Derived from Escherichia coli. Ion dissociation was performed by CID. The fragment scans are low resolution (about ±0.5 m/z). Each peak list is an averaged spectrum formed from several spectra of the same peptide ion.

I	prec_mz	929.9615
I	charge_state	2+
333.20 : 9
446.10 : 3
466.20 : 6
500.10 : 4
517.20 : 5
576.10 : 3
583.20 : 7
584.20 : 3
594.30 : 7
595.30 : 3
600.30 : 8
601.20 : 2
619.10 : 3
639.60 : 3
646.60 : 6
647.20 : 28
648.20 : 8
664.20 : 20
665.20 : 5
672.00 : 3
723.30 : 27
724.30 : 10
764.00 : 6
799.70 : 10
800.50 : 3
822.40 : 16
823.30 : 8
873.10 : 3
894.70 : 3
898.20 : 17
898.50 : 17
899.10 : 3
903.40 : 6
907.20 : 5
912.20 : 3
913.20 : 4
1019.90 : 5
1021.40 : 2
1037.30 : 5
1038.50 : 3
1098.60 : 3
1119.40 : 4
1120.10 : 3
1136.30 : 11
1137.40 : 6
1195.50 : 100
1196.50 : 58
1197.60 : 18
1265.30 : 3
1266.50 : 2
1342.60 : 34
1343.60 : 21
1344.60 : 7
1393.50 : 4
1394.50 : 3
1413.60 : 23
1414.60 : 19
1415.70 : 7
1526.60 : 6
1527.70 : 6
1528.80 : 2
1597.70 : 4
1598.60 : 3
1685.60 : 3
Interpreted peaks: 1195.50 is y10+; 1196.50 is y10+ isotope; 1342.60 is y11+; 647.20 is b6-NH3+; 723.30 is y6+; 1413.60 is y12+; 1343.60 is y11+ isotope; 664.20 is b6+; 1414.60 is y12+ isotope; 822.40 is y7+; 1136.30 is b10+; 724.30 is y6+ isotope; 799.70 is y14++; 333.20 is b3+; 648.20 is b6-NH3+ isotope; 823.30 is y7+ isotope; 594.30 is y5+; 1526.60 is y13+; 1137.40 is b10+ isotope; 1527.70 is y13+ isotope; 466.20 is y4+; 764.00 is y13++; 517.20 is b5+; 1037.30 is b9+; 665.20 is b6+ isotope; 907.20 is b8-NH3+; 1393.50 is b12+; 1119.40 is b10-NH3+; 500.10 is b5-NH3+; 672.00 is y11++; 873.10 is y15++; 446.10 is b4+; 1394.50 is b12+ isotope; 1038.50 is b9+ isotope; 576.10 is y5-H2O+; 1098.60 is y9+; 595.30 is y5+ isotope
Call: NFALAM[+15.9949]PYLVEQGFSR, near certain
PTMs: oxidation on M6
Matched intensity: 77%
From protein: Glycerol-3-phosphate transporter (glpT, P08194)
Residues: 47-62
Species: Escherichia coli
Residues whose order the peaks leave open: Y8-L9, G13-R16